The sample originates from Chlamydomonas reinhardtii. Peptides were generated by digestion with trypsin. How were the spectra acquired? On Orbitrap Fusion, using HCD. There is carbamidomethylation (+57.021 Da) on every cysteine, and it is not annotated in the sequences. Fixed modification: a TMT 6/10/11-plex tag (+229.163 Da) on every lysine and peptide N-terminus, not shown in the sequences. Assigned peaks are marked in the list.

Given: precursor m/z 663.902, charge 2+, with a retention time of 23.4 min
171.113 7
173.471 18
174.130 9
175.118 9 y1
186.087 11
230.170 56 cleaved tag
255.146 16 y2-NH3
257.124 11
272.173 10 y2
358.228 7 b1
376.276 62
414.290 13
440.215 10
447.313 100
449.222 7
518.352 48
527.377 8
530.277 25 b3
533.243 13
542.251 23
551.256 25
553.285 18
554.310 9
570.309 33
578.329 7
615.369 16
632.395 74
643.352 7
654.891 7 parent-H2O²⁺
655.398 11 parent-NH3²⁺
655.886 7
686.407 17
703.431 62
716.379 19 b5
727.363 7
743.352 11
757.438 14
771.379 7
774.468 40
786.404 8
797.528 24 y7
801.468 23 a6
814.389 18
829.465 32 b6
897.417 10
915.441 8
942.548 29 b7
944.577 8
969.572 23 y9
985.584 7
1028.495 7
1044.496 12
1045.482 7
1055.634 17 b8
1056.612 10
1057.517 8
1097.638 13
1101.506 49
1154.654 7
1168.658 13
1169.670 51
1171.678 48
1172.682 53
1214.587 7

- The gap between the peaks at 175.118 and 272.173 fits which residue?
  Spacing 97.055 -> proline (P), residue mass 97.053.

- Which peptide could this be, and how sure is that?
  QGDSVLLLPR [99%]

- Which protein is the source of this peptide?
  Uncharacterized protein (CHLRE_03g203233v5, A0A2K3DZM9), residues 234 to 243.

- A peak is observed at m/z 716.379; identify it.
  The signal at m/z 716.379 is annotated b5: the first 5 residues (QGDSV), charge 1+.

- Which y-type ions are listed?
  y1, y2, y7 and y9.